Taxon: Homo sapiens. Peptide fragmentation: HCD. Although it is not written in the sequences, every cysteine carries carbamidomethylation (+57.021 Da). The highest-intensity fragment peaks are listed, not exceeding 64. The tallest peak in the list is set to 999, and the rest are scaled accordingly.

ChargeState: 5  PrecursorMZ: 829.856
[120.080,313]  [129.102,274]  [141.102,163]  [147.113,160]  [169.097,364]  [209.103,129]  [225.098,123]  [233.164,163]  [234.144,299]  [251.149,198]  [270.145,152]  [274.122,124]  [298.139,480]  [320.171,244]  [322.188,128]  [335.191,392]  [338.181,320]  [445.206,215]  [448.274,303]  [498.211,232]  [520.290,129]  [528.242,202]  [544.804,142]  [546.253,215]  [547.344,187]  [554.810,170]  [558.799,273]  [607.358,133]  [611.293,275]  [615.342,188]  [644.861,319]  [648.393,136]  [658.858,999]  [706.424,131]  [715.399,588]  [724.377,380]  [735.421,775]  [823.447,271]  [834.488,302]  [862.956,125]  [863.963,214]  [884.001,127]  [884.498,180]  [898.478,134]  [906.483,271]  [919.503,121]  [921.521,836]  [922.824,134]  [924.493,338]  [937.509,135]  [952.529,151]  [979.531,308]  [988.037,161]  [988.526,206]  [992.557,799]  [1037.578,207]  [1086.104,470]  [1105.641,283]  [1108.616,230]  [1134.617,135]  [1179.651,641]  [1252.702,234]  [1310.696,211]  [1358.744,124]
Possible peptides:
1) LSHCLLVTLAAHLPAEFTPAVHASLDKFLASVSTVLTSK	very strong
Modifications: only the fixed ones; Matched intensity: 81%; Protein: Hemoglobin subunit alpha (HBA1, P69905); Precursor neutral mass: 4144.244 Da
Fragment assignments:
[120.080,313] [immonium F]  [129.102,274] [y1-18]  [141.102,163] [int. PA-28]  [147.113,160] [y1]  [169.097,364] [int. PA]  [209.103,129] [int. AH]  [225.098,123] [int. SH]  [233.164,163] [?]  [234.144,299] [y2]  [251.149,198] [int. HL]  [270.145,152] [int. TPA]  [274.122,124] [int. CL]  [298.139,480] [int. PAE]  [320.171,244] [b3-18]  [322.188,128] [int. AHL]  [335.191,392] [y3]  [338.181,320] [b3]  [445.206,215] [int. PAEF]  [448.274,303] [y4]  [498.211,232] [b4]  [520.290,129] [?]  [528.242,202] [?]  [544.804,142] [?]  [546.253,215] [int. PAEFT]  [547.344,187] [y5]  [554.810,170] [b10(2+)]  [558.799,273] [?]  [607.358,133] [?]  [611.293,275] [b5]  [615.342,188] [?]  [644.861,319] [?]  [648.393,136] [y6]  [658.858,999] [b12(2+)]  [706.424,131] [?]  [715.399,588] [b13(2+)]  [724.377,380] [b6]  [735.421,775] [y7]  [823.447,271] [b7]  [834.488,302] [y8]  [862.956,125] [?]  [863.963,214] [b16(2+)]  [884.001,127] [y17(2+)]  [884.498,180] [y17(2+) iso1]  [898.478,134] [?]  [906.483,271] [b8-18]  [919.503,121] [?]  [921.521,836] [y9]  [922.824,134] [?]  [924.493,338] [b8]  [937.509,135] [b17(2+)]  [952.529,151] [y18(2+)]  [979.531,308] [?]  [988.037,161] [?]  [988.526,206] [?]  [992.557,799] [y10]  [1037.578,207] [b9]  [1086.104,470] [y21(2+)]  [1105.641,283] [y11]  [1108.616,230] [b10]  [1134.617,135] [?]  [1179.651,641] [b11]  [1252.702,234] [y12]  [1310.696,211] [?]  [1358.744,124] [?]